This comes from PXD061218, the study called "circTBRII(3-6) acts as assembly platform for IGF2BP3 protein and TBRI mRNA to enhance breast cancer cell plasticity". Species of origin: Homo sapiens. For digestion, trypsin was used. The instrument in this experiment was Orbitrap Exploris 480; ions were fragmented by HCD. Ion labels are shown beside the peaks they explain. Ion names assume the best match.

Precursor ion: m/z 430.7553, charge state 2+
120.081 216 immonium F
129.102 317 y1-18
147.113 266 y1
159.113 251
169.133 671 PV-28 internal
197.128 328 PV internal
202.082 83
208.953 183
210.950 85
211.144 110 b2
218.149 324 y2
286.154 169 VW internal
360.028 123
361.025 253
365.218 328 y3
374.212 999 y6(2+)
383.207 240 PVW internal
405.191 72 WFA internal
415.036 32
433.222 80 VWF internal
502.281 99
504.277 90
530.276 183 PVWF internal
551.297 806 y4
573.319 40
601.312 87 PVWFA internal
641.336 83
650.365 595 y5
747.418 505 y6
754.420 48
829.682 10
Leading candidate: LPVWFAK [firm]
Modified residues: none | Calculated monoisotopic mass: 859.4956 Da | Precursor error: +0.5 ppm | Backbone bonds with an ion: 6 of 6 | Protein match: Bifunctional 3'-5' exonuclease/ATP-dependent helicase WRN (WRN, Q14191) | Residues: 1407-1413 | Taxon: Homo sapiens | Residues whose order the peaks leave open: none